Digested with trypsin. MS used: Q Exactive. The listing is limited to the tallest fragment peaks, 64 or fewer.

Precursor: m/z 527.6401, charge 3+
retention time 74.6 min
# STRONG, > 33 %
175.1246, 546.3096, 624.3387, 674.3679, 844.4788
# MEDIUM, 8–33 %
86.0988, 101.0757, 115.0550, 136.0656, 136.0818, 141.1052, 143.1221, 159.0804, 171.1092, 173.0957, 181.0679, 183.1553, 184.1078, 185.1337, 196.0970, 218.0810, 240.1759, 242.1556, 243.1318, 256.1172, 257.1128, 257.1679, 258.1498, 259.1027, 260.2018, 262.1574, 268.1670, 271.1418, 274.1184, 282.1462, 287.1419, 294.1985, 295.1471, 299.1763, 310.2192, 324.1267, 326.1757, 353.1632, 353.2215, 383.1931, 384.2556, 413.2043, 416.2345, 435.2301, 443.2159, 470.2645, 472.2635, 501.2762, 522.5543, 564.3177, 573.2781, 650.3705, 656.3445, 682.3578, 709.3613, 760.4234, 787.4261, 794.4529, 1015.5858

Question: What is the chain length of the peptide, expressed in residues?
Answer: Its length is 15 residues.

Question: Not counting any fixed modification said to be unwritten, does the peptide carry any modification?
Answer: No, none to report.

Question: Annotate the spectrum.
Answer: y6 = 674.3679 | b6 = 624.3387 | y8 = 844.4788 | y5 = 546.3096 | y1 = 175.1246 | b2 = 242.1556 | imm L/I = 86.0988 | int(IDPG) = 383.1931 | y6-H2O = 656.3445 | b4 = 470.2645 | int(IDP) = 326.1757 | int(GIQ) = 299.1763 | b8 = 794.4529 | int(PGI) = 268.1670 | y7 = 787.4261 | y4-NH3 = 472.2635 | y2-NH3 = 257.1679

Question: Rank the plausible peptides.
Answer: IQIDPGIGIQGSQVR (99%)

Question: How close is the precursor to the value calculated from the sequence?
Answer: Computed m/z 527.6300, giving +19.1 ppm error.

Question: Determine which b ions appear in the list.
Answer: b2, b4, b6 and b8.